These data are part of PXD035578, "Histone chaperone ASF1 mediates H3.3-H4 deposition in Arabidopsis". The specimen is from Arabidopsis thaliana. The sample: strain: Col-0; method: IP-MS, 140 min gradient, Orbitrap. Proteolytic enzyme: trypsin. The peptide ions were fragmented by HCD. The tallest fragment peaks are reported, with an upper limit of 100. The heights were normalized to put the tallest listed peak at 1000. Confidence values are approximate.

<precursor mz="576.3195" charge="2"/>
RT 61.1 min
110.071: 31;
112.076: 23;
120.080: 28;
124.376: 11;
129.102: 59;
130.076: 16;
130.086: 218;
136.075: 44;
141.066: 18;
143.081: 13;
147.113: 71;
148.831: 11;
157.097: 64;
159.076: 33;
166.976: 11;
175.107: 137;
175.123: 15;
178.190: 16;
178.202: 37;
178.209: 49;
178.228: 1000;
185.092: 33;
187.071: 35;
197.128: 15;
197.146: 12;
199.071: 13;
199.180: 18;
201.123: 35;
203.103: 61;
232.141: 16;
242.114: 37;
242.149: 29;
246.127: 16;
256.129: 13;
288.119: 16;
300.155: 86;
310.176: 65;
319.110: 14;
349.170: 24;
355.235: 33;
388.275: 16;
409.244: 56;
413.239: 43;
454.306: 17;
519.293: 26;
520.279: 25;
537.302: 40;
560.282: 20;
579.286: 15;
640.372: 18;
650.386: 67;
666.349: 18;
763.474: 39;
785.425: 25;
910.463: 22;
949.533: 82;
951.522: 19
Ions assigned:
* 147.11 = y1 +K
* 310.18 = y2 +Y
* 409.24 = y3 +V
* 537.30 = y4 +Q
* 650.39 = y5 +L
* 763.47 = y6 +L
* 949.53 = y8 +GE
* 203.10 = b2 +TT
* 129.10 = y1-18
* 130.09 = y1-17
* 519.29 = y4-18
* 520.28 = y4-17
* 185.09 = b2-18
* 242.11 = b3-18
* 175.11 = a2
* 288.12 = TGE internal
* 300.16 = GEL internal
* 355.24 = LLQ internal
* 413.24 = GELL internal
* 136.08 = immonium Y
Best match: TTGELLQVYK
Confidence in the match: 0.99
Could also be: none
Calculated monoisotopic mass: 1150.6234 Da | Precursor mass error: +0.9 ppm | Cleavages seen: 7 of 9 | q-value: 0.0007